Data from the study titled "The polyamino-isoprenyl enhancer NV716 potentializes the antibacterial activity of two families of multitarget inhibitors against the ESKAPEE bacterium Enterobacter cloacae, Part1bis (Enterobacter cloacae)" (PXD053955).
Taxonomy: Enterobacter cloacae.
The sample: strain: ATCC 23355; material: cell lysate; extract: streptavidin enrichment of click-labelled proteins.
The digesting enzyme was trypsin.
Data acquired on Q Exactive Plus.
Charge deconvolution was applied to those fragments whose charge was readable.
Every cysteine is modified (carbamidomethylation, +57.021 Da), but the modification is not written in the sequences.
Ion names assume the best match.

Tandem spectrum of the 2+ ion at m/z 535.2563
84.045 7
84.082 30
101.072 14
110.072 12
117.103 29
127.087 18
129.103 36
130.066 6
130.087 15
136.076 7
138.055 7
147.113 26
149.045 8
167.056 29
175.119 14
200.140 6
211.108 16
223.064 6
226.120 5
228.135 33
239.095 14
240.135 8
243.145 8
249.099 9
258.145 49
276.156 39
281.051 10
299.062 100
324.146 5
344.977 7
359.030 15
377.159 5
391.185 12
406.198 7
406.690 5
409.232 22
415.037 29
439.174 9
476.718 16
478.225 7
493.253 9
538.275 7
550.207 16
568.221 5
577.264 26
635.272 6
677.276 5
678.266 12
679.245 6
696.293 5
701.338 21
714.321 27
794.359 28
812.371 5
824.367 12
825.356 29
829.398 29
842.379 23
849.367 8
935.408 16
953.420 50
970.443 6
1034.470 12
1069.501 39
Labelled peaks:
- y1, 147.113
- y2, 276.156
- y3, 391.185
- y4, 577.264
- y5, 714.321
- y6, 842.379
- y7, 970.443
- b2, 228.135
- b4, 493.253
- b6, 794.359
- y1-H2O, 129.103
- y1-NH3, 130.087
- y2-H2O, 258.145
- y6-H2O, 824.367
- y6-NH3, 825.356
- y7-NH3, 953.420
- y7-H2O²⁺, 476.718
- b2-NH3, 211.108
- a2, 200.140
- int(HWD), 439.174
- immonium E-H2O, 84.045
- immonium K-NH3, 84.082
- immonium Q, 101.072
- immonium H, 110.072
Match: VQQHWDEK (0.99)
Chemical formula: C47H68N14O15
Bond coverage: 7 of 7
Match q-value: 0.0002
Observed mass: 1068.498 Da
Residues the ladder does not order: none